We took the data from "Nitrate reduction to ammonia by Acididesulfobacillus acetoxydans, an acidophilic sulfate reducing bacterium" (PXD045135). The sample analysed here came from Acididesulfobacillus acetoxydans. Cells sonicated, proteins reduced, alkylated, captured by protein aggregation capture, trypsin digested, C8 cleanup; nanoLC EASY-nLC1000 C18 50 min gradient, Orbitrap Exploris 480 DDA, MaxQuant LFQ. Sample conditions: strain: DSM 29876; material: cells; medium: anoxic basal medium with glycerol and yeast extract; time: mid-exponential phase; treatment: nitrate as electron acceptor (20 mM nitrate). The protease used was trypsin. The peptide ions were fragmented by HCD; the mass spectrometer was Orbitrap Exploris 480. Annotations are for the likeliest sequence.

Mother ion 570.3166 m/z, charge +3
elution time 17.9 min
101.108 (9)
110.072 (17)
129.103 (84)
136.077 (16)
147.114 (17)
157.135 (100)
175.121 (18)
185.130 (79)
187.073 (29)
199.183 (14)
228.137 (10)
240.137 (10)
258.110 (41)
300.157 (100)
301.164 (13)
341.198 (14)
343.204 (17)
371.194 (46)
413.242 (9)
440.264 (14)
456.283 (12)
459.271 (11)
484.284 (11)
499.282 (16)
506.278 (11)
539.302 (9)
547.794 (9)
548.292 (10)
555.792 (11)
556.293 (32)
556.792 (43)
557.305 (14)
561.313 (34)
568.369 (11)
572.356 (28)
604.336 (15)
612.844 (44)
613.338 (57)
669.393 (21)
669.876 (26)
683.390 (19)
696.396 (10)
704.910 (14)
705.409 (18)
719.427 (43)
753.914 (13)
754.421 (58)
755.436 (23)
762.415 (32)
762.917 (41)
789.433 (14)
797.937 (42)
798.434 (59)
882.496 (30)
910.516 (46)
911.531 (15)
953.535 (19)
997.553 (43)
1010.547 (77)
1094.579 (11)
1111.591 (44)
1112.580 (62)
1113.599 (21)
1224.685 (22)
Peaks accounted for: y1 +K at 147.114, y3 +GH at 341.198, y4 +V at 440.264, y5 +K at 568.369, y6 +D at 683.390, y7 +A at 754.421, y9 +GV at 910.516, y10 +S at 997.553, y10^2 at 499.282, y11 +N[Deamidated] at 1112.580, y11^2 at 556.792, y12^2 +L at 613.338, y13^2 +L at 669.876, y14^2 +A at 705.409, y15^2 +D at 762.917, y16^2 +A at 798.434, b2 +IA at 185.130, b3 +D at 300.157, b4 +A at 371.194, b5 +L at 484.284, y1-H2O at 129.103, y11-H2O at 1094.579, y11-H2O^2 at 547.794, y12-H2O^2 at 604.336, y14-H2O^2 at 696.396, y15-H2O^2 at 753.914, y16-H2O^2 at 789.433, a2 at 157.135, a4 at 343.204, a5 at 456.283, AD internal at 187.073, GVA internal at 228.137, ADA internal at 258.110, DALL internal at 413.242, imm. K at 101.108, imm. H at 110.072, y11-H2O^2 13C at 548.292
Proposed peptides: {"IADALLN[Deamidated]SGVADKVGHK": 0.95}
Formula: C74H125N21O25 | Precursor mass error: +7.3 ppm | Matched intensity: 64% | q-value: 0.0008 | Source protein: CO dehydrogenase/acetyl-CoA synthase delta subunit, TIM barrel (DEACI_1303, A0A8S0VXF1) | Location: 384-400 | Taxon: Acididesulfobacillus acetoxydans | Neutral mass: 1707.928 Da | Stretches of unproven order: G9-V10, G15-H16